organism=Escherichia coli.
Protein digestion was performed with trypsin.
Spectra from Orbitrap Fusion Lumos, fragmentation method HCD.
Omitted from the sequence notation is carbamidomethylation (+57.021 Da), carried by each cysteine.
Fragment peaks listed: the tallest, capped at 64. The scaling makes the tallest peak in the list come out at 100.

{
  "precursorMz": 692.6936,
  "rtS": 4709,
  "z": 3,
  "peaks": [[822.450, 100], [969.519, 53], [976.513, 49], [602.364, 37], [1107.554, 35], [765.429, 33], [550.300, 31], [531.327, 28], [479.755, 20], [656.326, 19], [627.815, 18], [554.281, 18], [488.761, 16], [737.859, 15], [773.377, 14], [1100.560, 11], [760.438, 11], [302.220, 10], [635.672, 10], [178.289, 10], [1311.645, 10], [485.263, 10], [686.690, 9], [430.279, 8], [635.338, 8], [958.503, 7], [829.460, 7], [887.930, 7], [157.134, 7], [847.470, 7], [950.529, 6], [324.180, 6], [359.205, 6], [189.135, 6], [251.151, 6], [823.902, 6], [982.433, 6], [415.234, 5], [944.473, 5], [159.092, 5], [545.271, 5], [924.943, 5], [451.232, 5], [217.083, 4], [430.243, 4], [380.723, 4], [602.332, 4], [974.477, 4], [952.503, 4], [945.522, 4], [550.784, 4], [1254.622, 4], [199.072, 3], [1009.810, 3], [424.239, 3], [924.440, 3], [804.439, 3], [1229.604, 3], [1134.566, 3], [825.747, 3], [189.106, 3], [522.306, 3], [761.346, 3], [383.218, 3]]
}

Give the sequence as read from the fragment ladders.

The precursor at m/z 692.6936 with charge 3+ has a neutral mass of 2075.059 Da.

y ions, from the C-terminus, starting at water plus a proton (19.018):
y ion 189.135: +170.117 = tentatively A + V, or G + L/I, order unknown
y ion 302.220: +113.085 = L/I
y ion 430.279: +128.059 = Q
y ion 531.327: +101.048 = T
y ion 602.364: +71.037 = A
y ion 765.429: +163.065 = Y
y ion 822.450: +57.021 = G
y ion 969.519: +147.069 = F
y ion 1100.560: +131.041 = M
y ion 1229.604: +129.044 = E
Final y -> MH+: 846.46 = an unread stretch

Here is the b series, read from the N-terminus and starting from a proton (1.007):
b2 251.151: +250.144 = tentatively H + L/I, order unknown
b4 451.232: +200.081 = tentatively A + E, order unknown
b5 550.300: +99.068 = V
b7 760.438: +210.138 = tentatively L/I + P, order unknown
b8 847.470: +87.032 = S
b9 976.513: +129.043 = E
b10 1107.554: +131.041 = M
b11 1254.622: +147.068 = F
b12 1311.645: +57.023 = G

Sequence with mass gaps: [gap 250.144][gap 200.081]V[gap 210.138]SEMFGYATQL[gap 170.117]. Mass does not tell L from I, so L stands for either.

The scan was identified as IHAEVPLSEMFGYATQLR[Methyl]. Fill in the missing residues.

- IH: calculated 250.143, observed 250.144
- AE: calculated 200.080, observed 200.081
- PL: calculated 210.137, observed 210.138
- R[Methyl]: calculated 170.117, observed 170.117
Calculated mass 2075.051 Da; observed 2075.059 Da.

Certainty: probable, 90%
Ions assigned: 822.450 (y7+); 969.519 (y8+); 976.513 (b9+); 602.364 (y5+); 1107.554 (b10+); 765.429 (y6+); 550.300 (b5+); 531.327 (y4+); 479.755 (b9-H2O++); 656.326 (b12++); 627.815 (b11++); 554.281 (b10++); 488.761 (b9++); 737.859 (b13++); 773.377 (b14++); 1100.560 (y9+); 760.438 (b7+); 302.220 (y2+); 1311.645 (b12+); 485.263 (y8++); 686.690 (prec-H2O+++); 430.279 (y3+); 958.503 (b9-H2O+); 829.460 (b8-H2O+); 887.930 (b16++); 847.470 (b8+); 324.180 (b6++); 189.135 (y1+); 251.151 (b2+); 823.902 (b15++); 415.234 (b8-H2O++); 944.473 (b17++); 545.271 (b10-H2O++); 451.232 (b4+); 217.083 (int. SE); 380.723 (b7++); 550.784 (y9++); 1254.622 (b11+); 199.072 (int. SE-H2O); 424.239 (b8++); 804.439 (y7-H2O+); 1229.604 (y10+); 522.306 (a5+); 383.218 (y6++)